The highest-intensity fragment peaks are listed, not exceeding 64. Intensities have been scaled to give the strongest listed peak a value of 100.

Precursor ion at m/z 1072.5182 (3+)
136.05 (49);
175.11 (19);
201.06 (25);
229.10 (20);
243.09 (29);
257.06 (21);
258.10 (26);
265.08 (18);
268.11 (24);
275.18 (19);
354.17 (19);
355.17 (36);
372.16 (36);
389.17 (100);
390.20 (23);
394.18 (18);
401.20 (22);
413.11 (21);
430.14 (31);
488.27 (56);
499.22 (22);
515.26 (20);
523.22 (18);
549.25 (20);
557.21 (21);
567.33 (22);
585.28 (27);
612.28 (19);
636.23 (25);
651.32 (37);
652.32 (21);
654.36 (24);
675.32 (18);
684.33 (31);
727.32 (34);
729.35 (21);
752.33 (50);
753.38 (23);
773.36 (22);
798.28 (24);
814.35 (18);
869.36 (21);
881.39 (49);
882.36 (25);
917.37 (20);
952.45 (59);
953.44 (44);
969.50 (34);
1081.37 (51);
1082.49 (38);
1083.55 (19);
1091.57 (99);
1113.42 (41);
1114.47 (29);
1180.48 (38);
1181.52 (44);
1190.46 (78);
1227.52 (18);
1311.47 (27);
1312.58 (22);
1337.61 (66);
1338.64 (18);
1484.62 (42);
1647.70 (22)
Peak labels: 275.18 -> y2, 389.17 -> y3, 488.27 -> y4, 651.32 -> y5, 752.33 -> y6, 881.39 -> y7, 952.45 -> y8, 1081.37 -> y9, 1180.48 -> y10, 1311.47 -> y11, 585.28 -> b6, 969.50 -> b10, 257.06 -> y2-H2O, 372.16 -> y3-NH3, 268.11 -> b3-H2O, 567.33 -> b6-H2O, 654.36 -> b7-H2O, 258.10 -> a3 or y2-NH3, 136.05 -> immonium Y, 390.20 -> y3 iso1, 652.32 -> y5 iso1, 753.38 -> y6 iso1, 882.36 -> y7 iso1, 953.44 -> y8 iso1, 1082.49 -> y9 iso1, 1312.58 -> y11 iso1
First choice: ATIPTTSPTVNAEDIETYMVEAETYVNQK
Assignment confidence: very likely
Other possibilities: nothing close
Mods: none; Elemental formula: C139H219N33O52S; Monoisotopic mass: 3214.5228 Da; Error: +3.1 ppm; Neutral mass: 3214.533 Da

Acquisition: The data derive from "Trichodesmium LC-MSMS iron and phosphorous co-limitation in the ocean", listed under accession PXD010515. In terms of species, the sample is from Trichodesmium erythraeum IMS101. Recorded for this sample: strain: IMS101. The digest was prepared with trypsin. Instrument: Orbitrap Fusion. The fragment scans are low resolution (about ±0.5 m/z).